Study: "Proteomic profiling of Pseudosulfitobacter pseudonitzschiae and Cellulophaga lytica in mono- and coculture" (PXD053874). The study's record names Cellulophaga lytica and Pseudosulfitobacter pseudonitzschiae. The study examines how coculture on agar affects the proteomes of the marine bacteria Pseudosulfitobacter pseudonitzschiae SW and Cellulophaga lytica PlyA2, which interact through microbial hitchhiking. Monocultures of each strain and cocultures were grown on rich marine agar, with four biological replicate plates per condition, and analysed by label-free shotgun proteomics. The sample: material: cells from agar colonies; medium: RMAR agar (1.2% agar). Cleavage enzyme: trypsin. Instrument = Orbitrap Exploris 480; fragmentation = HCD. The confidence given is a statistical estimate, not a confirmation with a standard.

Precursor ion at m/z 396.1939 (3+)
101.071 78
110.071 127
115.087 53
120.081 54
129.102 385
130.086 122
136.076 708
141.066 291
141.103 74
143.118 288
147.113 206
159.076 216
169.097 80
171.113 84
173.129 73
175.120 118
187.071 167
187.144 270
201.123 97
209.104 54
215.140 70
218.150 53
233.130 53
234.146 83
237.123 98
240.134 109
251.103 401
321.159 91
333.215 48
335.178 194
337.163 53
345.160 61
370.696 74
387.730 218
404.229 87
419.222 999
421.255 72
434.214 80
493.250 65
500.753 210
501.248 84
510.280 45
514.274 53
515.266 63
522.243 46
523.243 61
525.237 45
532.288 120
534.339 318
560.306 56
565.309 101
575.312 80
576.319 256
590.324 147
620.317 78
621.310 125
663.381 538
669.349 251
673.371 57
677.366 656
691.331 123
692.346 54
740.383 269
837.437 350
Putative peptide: ADYPAHQWAK, almost certain, 99%
Monoisotopic mass: 1185.5567 Da | Share of listed intensity explained: 50% | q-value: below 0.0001 | Precursor neutral mass: 1185.560 Da | Residues whose order the peaks leave open: A1-D2
Interpreted peaks: 101.07 [Imm-Q] | 110.07 [Imm-H] | 129.10 [y1-H2O] | 130.09 [y1-NH3] | 136.08 [Imm-Y] | 141.10 [internal PA-CO] | 147.11 [y1] | 159.08 [a2] | 169.10 [internal PA] | 187.07 [b2] | 201.12 [y2-NH3] | 209.10 [internal AH] | 218.15 [y2] | 335.18 [y5²⁺] | 337.16 [internal AHQ] | 370.70 [y6²⁺] | 404.23 [y3] | 419.22 [y7²⁺] | 434.21 [internal PAHQ] | 500.75 [y8²⁺] | 514.27 [y4-H2O] | 515.27 [y4-NH3] | 523.24 [internal AHQW] | 532.29 [y4] | 669.35 [y5] | 691.33 [internal PAHQWA] | 740.38 [y6] | 837.44 [y7]